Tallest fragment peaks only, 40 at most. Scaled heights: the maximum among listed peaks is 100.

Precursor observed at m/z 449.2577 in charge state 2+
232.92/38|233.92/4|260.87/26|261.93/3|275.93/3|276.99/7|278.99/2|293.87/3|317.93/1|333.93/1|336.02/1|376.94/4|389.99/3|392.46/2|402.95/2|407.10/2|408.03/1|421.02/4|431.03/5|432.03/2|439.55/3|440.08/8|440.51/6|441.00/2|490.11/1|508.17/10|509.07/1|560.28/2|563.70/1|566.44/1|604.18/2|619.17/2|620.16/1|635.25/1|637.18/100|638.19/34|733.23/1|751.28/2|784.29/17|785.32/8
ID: LFETLFK
Probability: 95%
Bonds covered: 6 of 6
Fragment matches: y3 (407.10) | y4 (508.17) | y5 (637.18) | y6 (784.29) | b2 (260.87) | b3 (389.99) | b5 (604.18) | b6 (751.28) | y2-18 (275.93) | y2-17 (276.99) | y5-18 (619.17) | a2 (232.92) | precursor-18(2+) (440.08) | y4+i (509.07) | y5+i (638.19) | y6+i (785.32)

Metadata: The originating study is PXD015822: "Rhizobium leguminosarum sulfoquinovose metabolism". Sampled organism(s): Rhizobium cf. leguminosarum. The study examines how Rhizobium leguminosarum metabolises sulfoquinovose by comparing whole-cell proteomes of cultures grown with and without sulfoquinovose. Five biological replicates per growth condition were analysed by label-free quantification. Whole-cell lysates in SDS buffer, acetone precipitation, urea/thiourea resuspension, TCEP reduction, chloroacetamide alkylation, overnight trypsin digestion, C18 StageTip cleanup; label-free DDA on LTQ Orbitrap Elite. Experimental condition: material: whole cell lysate; treatment: sulfoquinovose. Proteins were cut into peptides with trypsin. Spectra were recorded on LTQ Orbitrap Elite using CID fragmentation. Low-resolution MS/MS; allow 0.5 m/z on fragment masses.